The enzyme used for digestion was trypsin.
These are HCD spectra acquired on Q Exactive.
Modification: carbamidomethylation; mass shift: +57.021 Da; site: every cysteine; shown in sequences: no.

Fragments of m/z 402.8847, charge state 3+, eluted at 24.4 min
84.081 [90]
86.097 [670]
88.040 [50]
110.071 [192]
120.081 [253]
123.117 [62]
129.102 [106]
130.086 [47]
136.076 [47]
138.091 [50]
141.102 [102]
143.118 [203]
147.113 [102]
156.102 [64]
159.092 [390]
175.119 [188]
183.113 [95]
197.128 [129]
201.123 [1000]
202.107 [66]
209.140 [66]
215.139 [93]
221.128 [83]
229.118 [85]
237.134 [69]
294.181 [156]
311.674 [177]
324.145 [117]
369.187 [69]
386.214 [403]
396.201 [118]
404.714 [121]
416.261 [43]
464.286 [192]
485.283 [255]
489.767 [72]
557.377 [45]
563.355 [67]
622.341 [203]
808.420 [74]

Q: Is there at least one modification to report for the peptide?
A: No, nothing to report.

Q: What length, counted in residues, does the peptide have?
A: Residue count: 10.

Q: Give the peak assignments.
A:
86.097 → immonium L/I
88.040 → a1
110.071 → immonium H
159.092 → immonium W
175.119 → y1
197.128 → int. VP
201.123 → a2
209.140 → int. HV-CO
229.118 → b2
237.134 → int. HV
311.674 → y5(2+)
324.145 → int. WH
369.187 → y3-NH3
386.214 → y3
396.201 → y6-NH3(2+)
404.714 → y6(2+)
485.283 → y4
489.767 → y8(2+)
622.341 → y5
808.420 → y6

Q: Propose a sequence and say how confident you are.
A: DLGIWHVPNR - 0.99

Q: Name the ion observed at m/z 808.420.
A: Ion y6 is the peak at m/z 808.420: the last 6 residues (WHVPNR), charge 1+.

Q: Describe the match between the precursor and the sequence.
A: Calculated m/z 402.8841 implies an error of +1.4 ppm.

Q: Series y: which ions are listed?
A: y1, y3, y4, y5, y6 and y8.